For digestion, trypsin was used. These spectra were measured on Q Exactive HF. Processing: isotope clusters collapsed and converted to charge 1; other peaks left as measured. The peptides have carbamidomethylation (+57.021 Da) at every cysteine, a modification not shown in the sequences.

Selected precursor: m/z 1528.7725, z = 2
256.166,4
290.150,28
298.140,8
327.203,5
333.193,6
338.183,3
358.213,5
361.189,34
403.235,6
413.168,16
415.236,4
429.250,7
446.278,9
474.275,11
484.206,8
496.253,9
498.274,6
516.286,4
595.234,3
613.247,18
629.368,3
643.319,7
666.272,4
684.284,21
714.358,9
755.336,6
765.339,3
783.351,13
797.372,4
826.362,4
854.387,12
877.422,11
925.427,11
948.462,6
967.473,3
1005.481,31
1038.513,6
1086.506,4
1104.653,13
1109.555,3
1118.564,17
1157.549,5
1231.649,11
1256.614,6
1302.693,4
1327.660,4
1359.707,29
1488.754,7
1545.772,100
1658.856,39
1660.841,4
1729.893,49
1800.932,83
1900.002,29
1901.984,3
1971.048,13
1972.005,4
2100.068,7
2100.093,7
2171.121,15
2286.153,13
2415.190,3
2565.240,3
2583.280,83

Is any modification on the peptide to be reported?
None to report.

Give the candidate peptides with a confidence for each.
AAFALPAEDAEAVAAIGEGALLGAYAFSAYR (0.99)

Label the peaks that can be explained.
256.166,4 int. AAI
290.150,28 b3
298.140,8 int. PAE
327.203,5 ?
333.193,6 a4
338.183,3 y2
358.213,5 ?
361.189,34 b4
403.235,6 int. AFAL
413.168,16 int. PAED
415.236,4 ?
429.250,7 int. FALP
446.278,9 a5
474.275,11 b5
484.206,8 int. PAEDA
496.253,9 y4
498.274,6 ?
516.286,4 ?
595.234,3 ?
613.247,18 int. PAEDAE
629.368,3 ?
643.319,7 y5
666.272,4 ?
684.284,21 ?
714.358,9 y6
755.336,6 ?
765.339,3 ?
783.351,13 ?
797.372,4 ?
826.362,4 ?
854.387,12 ?
877.422,11 y7
925.427,11 ?
948.462,6 y8
967.473,3 ?
1005.481,31 y9
1038.513,6 ?
1086.506,4 b11
1104.653,13 ?
1109.555,3 ?
1118.564,17 y10
1157.549,5 b12
1231.649,11 y11
1256.614,6 b13
1302.693,4 y12
1327.660,4 b14
1359.707,29 y13
1488.754,7 y14
1545.772,100 y15
1658.856,39 y16
1660.841,4 ?
1729.893,49 y17
1800.932,83 y18
1900.002,29 y19
1901.984,3 ?
1971.048,13 y20
1972.005,4 ?
2100.068,7 y21
2100.093,7 ?
2171.121,15 y22
2286.153,13 y23
2415.190,3 y24
2565.240,3 ?
2583.280,83 y26

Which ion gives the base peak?
Identity of m/z 1545.772: y15 - the last 15 residues (GEGALLGAYAFSAYR), charge 1+.

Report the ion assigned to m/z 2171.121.
Peak m/z 2171.121 -> y22: the last 22 residues (AEAVAAIGEGALLGAYAFSAYR), charge 1+.